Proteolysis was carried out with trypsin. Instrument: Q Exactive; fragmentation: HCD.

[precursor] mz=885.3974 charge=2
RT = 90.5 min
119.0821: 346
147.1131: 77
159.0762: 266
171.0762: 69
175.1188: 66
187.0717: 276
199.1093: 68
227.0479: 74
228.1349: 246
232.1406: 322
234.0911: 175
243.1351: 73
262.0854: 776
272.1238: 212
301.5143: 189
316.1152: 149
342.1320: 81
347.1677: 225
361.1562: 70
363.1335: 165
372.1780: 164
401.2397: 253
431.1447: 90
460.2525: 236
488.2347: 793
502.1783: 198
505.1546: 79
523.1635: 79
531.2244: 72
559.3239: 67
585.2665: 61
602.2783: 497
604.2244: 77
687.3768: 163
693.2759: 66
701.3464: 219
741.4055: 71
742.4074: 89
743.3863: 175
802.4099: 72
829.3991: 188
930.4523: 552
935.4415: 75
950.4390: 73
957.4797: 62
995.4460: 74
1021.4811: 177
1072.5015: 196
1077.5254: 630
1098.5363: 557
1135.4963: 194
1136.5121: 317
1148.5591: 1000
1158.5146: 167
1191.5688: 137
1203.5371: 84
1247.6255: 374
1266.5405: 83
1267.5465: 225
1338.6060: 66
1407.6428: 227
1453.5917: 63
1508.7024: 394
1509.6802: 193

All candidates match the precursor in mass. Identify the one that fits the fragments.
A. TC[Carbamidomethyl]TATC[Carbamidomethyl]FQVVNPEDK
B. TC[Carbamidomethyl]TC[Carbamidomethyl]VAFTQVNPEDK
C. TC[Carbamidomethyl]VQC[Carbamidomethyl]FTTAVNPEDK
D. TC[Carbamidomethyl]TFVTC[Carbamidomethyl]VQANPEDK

B

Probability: 0.99
Identified fragments:
147.1131	y1
228.1349	int. QV
234.0911	a2
262.0854	b2
342.1320	int. PED
361.1562	int. TC[Carbamidomethyl]V
363.1335	b3
488.2347	y4
505.1546	b4-H2O
523.1635	b4
602.2783	y5
604.2244	b5-H2O
693.2759	b6
701.3464	y6
829.3991	y7
930.4523	y8
1077.5254	y9
1148.5591	y10
1247.6255	y11
1508.7024	y13
Likely co-fragmented peptide: DAEDAMDAM[Oxidation]DGAVLDGR/2 at m/z 884.36, with y1 175.1188, b2 187.0717, y2 232.1406, b3 316.1152, y3 347.1677, y4 460.2525, b5 502.1783, y5 559.3239, y7 687.3768, y8 802.4099, y12 1266.5405